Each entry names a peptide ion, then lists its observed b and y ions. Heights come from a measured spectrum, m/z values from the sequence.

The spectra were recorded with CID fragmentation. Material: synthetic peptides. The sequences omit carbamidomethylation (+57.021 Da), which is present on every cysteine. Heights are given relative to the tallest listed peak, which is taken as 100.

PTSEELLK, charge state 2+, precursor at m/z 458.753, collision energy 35
- 147.113 | 5 y1,
- 199.108 | 19 b2,
- 260.197 | 5 y2,
- 286.140 | 1 b3,
- 359.703 | 2 y6²⁺,
- 373.281 | 10 y3,
- 410.227 | 2 y7²⁺,
- 415.182 | 8 b4,
- 502.324 | 8 y4,
- 544.225 | 7 b5,
- 631.366 | 7 y5,
- 657.309 | 8 b6,
- 718.398 | 100 y6,
- 770.393 | 8 b7,
- 819.446 | 49 y7

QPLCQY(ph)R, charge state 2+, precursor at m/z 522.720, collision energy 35
- 175.119 | 7 y1,
- 226.119 | 2 b2,
- 339.203 | 9 b3,
- 353.623 | 35 y4²⁺,
- 410.165 | 100 y5²⁺,
- 418.149 | 44 y2,
- 458.691 | 3 y6²⁺,
- 499.233 | 4 b4,
- 546.207 | 58 y3,
- 706.238 | 66 y4,
- 819.322 | 10 y5,
- 870.322 | 2 b6,
- 916.375 | 2 y6

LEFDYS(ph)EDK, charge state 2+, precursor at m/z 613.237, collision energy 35
- 243.134 | 43 b2,
- 262.140 | 3 y2,
- 361.126 | 1 y5²⁺,
- 390.202 | 7 b3,
- 391.182 | 3 y3,
- 492.173 | 7 y7²⁺,
- 505.229 | 10 b4,
- 558.181 | 12 y4,
- 668.293 | 4 b5,
- 721.244 | 8 y5,
- 836.271 | 18 y6,
- 964.334 | 1 b7,
- 983.339 | 100 y7,
- 1079.360 | 3 b8,
- 1112.382 | 4 y8

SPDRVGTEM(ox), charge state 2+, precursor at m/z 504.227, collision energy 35
- 166.053 | 42 y1,
- 185.092 | 5 b2,
- 278.148 | 5 b5²⁺,
- 295.096 | 14 y2,
- 300.119 | 7 b3,
- 357.182 | 5 b7²⁺,
- 396.144 | 16 y3,
- 421.704 | 25 b8²⁺,
- 453.165 | 28 y4,
- 456.220 | 39 b4,
- 460.711 | 54 y8²⁺,
- 552.233 | 26 y5,
- 555.289 | 65 b5,
- 612.310 | 37 b6,
- 708.334 | 12 y6,
- 713.358 | 44 b7,
- 823.361 | 23 y7,
- 842.400 | 100 b8

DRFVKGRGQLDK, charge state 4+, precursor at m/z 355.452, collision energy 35
- 147.113 | 7 y1,
- 262.140 | 1 y2,
- 272.135 | 4 b2,
- 301.179 | 3 y8³⁺,
- 334.201 | 2 y9³⁺,
- 375.224 | 2 y3,
- 383.224 | 2 y10³⁺,
- 386.556 | 7 b10³⁺,
- 387.217 | 42 y7²⁺,
- 419.204 | 24 b3,
- 424.898 | 100 b11³⁺,
- 430.248 | 3 b7²⁺,
- 451.264 | 20 y8²⁺,
- 518.272 | 13 b4,
- 522.789 | 4 b9²⁺,
- 579.331 | 5 b10²⁺,
- 646.367 | 1 b5